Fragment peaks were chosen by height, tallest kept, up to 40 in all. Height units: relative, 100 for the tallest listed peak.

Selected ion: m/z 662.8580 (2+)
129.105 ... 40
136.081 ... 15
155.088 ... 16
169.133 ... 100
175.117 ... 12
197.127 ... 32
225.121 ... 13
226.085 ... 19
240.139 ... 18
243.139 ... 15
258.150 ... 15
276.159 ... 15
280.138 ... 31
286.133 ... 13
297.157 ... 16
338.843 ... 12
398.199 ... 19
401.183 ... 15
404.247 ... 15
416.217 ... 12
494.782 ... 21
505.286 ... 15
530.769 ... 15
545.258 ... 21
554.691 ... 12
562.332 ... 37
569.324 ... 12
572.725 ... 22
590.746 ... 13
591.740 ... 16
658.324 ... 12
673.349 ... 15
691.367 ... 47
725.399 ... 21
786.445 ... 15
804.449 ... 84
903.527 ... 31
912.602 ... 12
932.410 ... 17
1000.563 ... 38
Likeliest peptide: [-17.0265]-QNVPVLEGTKEK
Confidence: 0.99
PTMs: cyclisation to pyroglutamate on the N-terminus | Formula: C58H97N15O20 | Error: -1.5 ppm | Intensity explained: 43% | Bonds covered: 8 of 11 | Protein match: Transketolase (Cgl1574, Q8NQ65)
Peak identities: y2 276.159; y3 404.247; y5 562.332; y6 691.367; y7 804.449; y8 903.527; y9 1000.563; b2 226.085; y1-H2O 129.105; y2-H2O 258.150; y6-H2O 673.349; y7-H2O 786.445; a3 297.157; int(EGTK) 416.217

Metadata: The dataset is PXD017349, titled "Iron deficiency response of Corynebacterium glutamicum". Species: Corynebacterium glutamicum ATCC 13032. Cells disrupted by bead beating; soluble proteins digested in solution with trypsin; ultrafiltered through a 10 kDa filter; nanoLC-MS/MS shotgun (DDA) and SWATH-MS on a TripleTOF 6600. Recorded for this sample: strain: ATCC 13032; genotype: wild type; material: cells; medium: glucose minimal medium; time: late exponential phase; treatment: regular iron; dose: 36 µM iron. Digestion of the proteins employed trypsin. Instrument = TripleTOF 6600.